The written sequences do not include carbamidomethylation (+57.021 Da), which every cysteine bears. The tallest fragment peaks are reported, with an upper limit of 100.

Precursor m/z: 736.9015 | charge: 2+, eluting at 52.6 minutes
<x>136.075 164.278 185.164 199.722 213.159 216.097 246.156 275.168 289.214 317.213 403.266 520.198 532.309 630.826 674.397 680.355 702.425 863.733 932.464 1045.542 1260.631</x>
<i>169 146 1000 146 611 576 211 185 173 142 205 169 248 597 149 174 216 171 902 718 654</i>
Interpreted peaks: [(275.168, "y_3 +GAK"), (403.266, "y_4 +K"), (532.309, "y_5 +E"), (702.425, "y_7 +AV"), (932.464, "y_9 +DD"), (1045.542, "y_10 +I"), (1260.631, "y_12 +SQ"), (630.826, "y_12^2"), (680.355, "y_13^2 +V"), (213.159, "b_2 +IV"), (185.164, "a_2"), (216.097, "internal SQ")]
Ranking:
1. IVSQIDDAVEKGAK (99%)
Share of listed intensity explained: 80%
Bond coverage: 8 of 13
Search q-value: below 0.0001
Residues whose order the peaks leave open: S3-Q4, A8-V9, G12-K14

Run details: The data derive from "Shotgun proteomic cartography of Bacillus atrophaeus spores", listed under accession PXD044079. Taxon: Bacillus atrophaeus ATCC 9372. Recorded for this sample: strain: ATCC 9372; material: spores; extract: SDS-PAGE single band, trypsin digest. The sample was digested using trypsin. Which instrument? Q Exactive HF.